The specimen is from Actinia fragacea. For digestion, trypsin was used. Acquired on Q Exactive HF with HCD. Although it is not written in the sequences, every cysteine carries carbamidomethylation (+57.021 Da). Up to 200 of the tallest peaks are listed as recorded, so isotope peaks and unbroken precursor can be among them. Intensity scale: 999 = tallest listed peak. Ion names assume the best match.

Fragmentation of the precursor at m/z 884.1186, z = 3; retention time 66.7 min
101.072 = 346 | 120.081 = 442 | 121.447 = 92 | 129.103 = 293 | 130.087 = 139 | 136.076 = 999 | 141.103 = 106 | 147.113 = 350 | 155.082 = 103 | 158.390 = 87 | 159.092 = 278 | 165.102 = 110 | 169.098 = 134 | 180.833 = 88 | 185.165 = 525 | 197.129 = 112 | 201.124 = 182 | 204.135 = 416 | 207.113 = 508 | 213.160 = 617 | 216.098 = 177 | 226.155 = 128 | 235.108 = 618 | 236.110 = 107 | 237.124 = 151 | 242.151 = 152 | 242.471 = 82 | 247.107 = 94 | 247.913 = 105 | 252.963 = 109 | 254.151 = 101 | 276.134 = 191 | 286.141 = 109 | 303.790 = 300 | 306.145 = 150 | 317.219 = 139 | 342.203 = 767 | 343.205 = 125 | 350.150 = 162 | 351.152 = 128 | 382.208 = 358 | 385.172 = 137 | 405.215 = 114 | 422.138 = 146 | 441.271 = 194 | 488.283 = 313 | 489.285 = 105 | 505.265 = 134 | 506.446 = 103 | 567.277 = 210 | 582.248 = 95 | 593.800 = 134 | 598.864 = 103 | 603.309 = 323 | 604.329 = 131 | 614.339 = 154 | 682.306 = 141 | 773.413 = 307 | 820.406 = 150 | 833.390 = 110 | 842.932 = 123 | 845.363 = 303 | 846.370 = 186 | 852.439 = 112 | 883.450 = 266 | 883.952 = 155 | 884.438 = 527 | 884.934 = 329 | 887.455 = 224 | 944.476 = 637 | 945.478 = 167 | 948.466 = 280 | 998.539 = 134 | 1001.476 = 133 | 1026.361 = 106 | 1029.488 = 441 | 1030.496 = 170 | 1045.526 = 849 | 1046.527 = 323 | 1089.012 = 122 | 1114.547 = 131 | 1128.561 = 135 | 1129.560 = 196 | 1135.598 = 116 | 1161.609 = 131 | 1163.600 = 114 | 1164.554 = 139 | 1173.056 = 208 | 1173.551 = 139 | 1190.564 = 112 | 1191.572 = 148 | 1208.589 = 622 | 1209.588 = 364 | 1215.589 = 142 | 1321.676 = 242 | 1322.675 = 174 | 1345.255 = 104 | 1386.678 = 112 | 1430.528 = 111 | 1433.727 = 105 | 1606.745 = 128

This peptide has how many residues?
The peptide has 25 residues.

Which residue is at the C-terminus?
Lysine [K].

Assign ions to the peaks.
Y immonium 136.076 | b9+ 1045.526 | b3+ 342.203 | y10+ 944.476 | y12+ 1208.589 | b2+ 213.160 | a2+ 185.165 | y2+ 204.135 | y12+ 13C 1209.588 | int. QPGV 382.208 | y1+ 147.113 | Q immonium 101.072 | b9+ 13C 1046.527 | y6+ 603.309 | y5+ 488.283 | y8+ 773.413 | y1-H2O+ 129.103 | b8+ 948.466 | y13+ 1321.676 | y9+ 887.455 | b4+ 441.271 | y13+ 13C 1322.675 | y10+ 13C 945.478 | int. QL 242.151 | b7+ 820.406 | y12-NH3+ 1191.572 | y3+ 317.219 | y1-NH3+ 130.087 | int. LEVY 505.265 | b5+ 604.329 | b3+ 13C 343.205 | y17-H2O++ 842.932 | int. QLY 405.215 | y12-H2O+ 1190.564 | int. GLD 286.141 | y5+ 13C 489.285 | int. PG 155.082 | int. PGV 254.151

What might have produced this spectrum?
- VLEVYTDQPGVQLYTGNGLDGNIGK [near certain]

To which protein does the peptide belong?
Aldose 1-epimerase (LOC116296960, A0A6P8I8F7, Actinia tenebrosa), residues 270 to 294.

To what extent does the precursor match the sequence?
The computed m/z is 884.1168; the error is therefore +2.0 ppm.